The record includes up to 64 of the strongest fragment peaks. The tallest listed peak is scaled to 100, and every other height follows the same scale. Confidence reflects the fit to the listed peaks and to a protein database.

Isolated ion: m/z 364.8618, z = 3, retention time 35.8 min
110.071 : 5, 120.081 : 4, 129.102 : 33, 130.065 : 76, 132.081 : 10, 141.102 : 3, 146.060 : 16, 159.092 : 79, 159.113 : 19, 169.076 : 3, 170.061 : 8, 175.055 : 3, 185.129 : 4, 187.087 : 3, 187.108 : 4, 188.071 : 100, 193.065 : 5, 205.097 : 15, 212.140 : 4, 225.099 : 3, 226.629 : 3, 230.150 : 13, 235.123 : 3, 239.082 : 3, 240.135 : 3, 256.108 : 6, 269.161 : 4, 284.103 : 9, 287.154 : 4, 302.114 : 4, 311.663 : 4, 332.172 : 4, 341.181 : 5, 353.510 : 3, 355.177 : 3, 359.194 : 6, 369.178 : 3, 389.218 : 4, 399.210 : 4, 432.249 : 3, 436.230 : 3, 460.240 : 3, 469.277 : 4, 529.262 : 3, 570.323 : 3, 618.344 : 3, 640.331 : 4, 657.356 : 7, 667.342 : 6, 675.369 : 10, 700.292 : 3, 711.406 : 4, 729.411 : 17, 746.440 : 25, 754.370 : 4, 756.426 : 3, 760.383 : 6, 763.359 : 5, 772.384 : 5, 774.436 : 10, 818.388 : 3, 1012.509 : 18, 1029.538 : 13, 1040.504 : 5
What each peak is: y1 +W = 205.097; b2 +KT = 230.150; b6 = 675.369; b7 +V = 774.436; y1-H2O = 187.087; y2-NH3 = 302.114; b2-H2O = 212.140; b4-H2O = 469.277; b5-H2O = 570.323; b6-H2O = 657.356; b7-H2O = 756.426; b8-NH3²⁺ = 436.230; a7 = 746.440; internal-TKE-H2O = 341.181; internal-TKE = 359.194; internal-TKET = 460.240; imm(W) = 159.092
Best candidate: KTKETSVNW
Assignment confidence: high, 98%
Other contenders: n/a
Modifications: none
Elemental formula: C48H77N13O16
Calculated monoisotopic mass: 1091.5611 Da
Precursor mass error: +2.2 ppm
Backbone bonds with an ion: 4 of 8
Protein match: Double-stranded RNA-specific adenosine deaminase (ADAR, P55265)
Position in protein: 1120-1128

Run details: This one is from Homo sapiens. The sample: material: primary tumor tissue (colon); clinical group: colorectal adenocarcinoma; extract: HLA class I peptides (W6/32 immunoprecipitation). The samples were not digested with a protease. The mass spectrometer was Orbitrap Ascend.